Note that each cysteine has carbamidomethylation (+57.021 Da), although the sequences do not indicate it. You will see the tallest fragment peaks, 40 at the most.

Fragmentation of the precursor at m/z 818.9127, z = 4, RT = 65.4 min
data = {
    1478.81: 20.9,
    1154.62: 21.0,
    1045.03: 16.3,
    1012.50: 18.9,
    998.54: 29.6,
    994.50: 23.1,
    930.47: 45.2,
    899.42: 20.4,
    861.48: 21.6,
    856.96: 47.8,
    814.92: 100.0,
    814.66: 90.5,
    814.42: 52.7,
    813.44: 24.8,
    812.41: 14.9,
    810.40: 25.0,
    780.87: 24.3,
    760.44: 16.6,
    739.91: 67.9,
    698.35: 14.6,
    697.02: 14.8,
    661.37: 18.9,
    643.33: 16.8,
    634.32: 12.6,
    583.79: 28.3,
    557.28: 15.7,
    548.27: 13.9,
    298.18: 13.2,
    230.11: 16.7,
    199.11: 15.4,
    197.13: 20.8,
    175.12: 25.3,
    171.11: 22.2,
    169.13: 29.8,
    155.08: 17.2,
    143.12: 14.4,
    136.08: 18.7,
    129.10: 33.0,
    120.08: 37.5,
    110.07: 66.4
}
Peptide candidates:
1. TPVANQSSNLTATQM[+15.9949]SFPVQGVHTVAQTVSR (firm)
Modifications: oxidation on M15
Share of listed intensity explained: 80%
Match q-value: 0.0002
From protein: AT-rich interactive domain-containing protein 2 (ARID2, Q68CP9)
Protein positions: 653-683
Observed mass: 3271.622 Da
Residues the ladder does not order: T1-P2, A4-S7, S8-N9, T11-A12, P18-Q20, G21-V22, A26-S30
What each peak is:
  175.12 y1 +R
  661.37 y6
  760.44 y7 +V
  861.48 y8 +T
  998.54 y9 +H
  1154.62 y11 +GV
  1478.81 y14 +PVQ
  739.91 y14 2+
  813.44 y15 2+ +F
  856.96 y16 2+ +S
  930.47 y17 2+ +M[+15.9949]
  994.50 y18 2+ +Q
  1045.03 y19 2+ +T
  697.02 y19 3+
  199.11 b2 +TP
  298.18 b3 +V
  698.35 b7
  899.42 b9 +SN
  1012.50 b10 +L
  171.11 a2
  814.42 prec-H2O 4+
  814.66 prec-NH3 4+
  169.13 internal PV-CO
  197.13 internal PV
  230.11 internal TQ
  110.07 Imm-H
  120.08 Imm-F
  814.92 prec-NH3 4+ isotope

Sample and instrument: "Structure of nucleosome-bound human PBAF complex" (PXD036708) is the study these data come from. Species sampled: Homo sapiens. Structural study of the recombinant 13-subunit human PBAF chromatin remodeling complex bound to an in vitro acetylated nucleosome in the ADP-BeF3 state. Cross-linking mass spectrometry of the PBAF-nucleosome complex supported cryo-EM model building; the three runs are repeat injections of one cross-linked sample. Proteolysis was carried out with trypsin. Fragmentation by HCD; spectra measured on Q Exactive.